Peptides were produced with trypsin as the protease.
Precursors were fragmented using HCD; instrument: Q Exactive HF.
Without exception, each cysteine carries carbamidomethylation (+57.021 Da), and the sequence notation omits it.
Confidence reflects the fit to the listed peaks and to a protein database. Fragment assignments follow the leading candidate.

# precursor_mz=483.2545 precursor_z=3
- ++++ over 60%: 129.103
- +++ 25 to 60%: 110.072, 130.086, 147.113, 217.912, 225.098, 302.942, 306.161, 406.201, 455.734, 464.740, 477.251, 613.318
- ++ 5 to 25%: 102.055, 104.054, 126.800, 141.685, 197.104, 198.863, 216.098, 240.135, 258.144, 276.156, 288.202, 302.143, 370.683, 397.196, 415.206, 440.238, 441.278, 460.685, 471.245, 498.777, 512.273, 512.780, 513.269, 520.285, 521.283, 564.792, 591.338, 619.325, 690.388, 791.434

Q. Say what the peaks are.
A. 147.11 y(1) +K, 276.16 y(2) +E, 520.29 y(4) +LM, 690.39 y(6) +AV, 791.43 y(7) +T, 513.27 y(9) 2+ +PH, 591.34 y(10) 2+ +R, 440.24 y(11) 3+ +H, 415.21 b(7) 2+, 464.74 b(8) 2+ +V, 521.28 b(9) 2+ +L, 129.10 y(1)-H2O, 130.09 y(1)-NH3, 258.14 y(2)-H2O, 370.68 b(6)-H2O 2+, 406.20 b(7)-H2O 2+, 455.73 b(8)-H2O 2+, 512.27 b(9)-H2O 2+, 512.78 b(9)-NH3 2+, 102.06 a(1), 477.25 precursor-H2O 3+, 104.05 imm M, 110.07 imm H

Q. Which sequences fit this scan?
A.
#1 EHRPHTAVLMEK (confidence 0.99)